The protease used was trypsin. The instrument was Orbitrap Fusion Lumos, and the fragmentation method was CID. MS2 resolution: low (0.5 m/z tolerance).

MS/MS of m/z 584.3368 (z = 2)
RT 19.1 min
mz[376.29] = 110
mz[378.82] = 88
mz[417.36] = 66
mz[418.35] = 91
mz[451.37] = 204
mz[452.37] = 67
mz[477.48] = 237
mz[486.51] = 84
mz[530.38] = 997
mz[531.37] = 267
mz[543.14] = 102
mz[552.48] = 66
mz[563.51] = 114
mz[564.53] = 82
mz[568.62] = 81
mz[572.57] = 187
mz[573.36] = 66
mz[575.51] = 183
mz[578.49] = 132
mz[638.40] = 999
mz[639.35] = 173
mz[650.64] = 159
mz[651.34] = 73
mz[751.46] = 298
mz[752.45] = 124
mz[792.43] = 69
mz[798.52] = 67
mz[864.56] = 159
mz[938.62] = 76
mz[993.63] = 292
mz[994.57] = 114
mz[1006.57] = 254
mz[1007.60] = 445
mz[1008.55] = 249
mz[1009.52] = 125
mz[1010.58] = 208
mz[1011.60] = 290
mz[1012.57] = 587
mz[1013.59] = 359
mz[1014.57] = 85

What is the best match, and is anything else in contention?
[+304.2071]-AFDIIER
Estimated confidence: almost certain
Other candidates: none close

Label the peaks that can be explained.
376.29 [b1], 417.36 [y3], 530.38 [y4], 531.37 [y4 iso1], 575.51 [p-H2O++], 638.40 [b3], 639.35 [b3 iso1], 751.46 [b4], 752.45 [b4 iso1], 792.43 [y6], 864.56 [b5], 993.63 [b6], 994.57 [b6 iso1]